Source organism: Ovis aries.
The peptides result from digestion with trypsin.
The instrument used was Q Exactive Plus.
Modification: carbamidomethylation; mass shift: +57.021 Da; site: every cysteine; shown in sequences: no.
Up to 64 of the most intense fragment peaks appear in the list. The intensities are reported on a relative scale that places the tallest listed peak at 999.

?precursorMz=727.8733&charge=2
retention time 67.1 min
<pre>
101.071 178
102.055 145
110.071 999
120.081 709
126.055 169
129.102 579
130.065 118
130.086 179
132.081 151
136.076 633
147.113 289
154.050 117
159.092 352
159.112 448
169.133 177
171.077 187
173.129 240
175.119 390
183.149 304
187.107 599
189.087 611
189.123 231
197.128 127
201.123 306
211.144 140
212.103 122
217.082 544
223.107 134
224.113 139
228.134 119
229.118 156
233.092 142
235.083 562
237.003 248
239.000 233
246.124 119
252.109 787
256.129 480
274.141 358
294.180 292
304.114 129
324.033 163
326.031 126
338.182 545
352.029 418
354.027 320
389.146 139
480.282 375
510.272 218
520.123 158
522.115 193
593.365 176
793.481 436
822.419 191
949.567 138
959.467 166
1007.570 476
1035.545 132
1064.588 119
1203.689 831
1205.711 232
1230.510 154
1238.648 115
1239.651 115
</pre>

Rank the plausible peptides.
{"SESSDGVSLISVFK": "99%"}

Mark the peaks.
102.055 (immonium E) | 120.081 (immonium F) | 129.102 (y1-H2O) | 130.086 (y1-NH3) | 147.113 (y1) | 189.087 (a2) | 217.082 (b2) | 294.180 (y2) | 304.114 (b3) | 480.282 (y4) | 593.365 (y5) | 793.481 (y7) | 949.567 (y9) | 1064.588 (y10) | 1238.648 (y12) | 1239.651 (y12+i)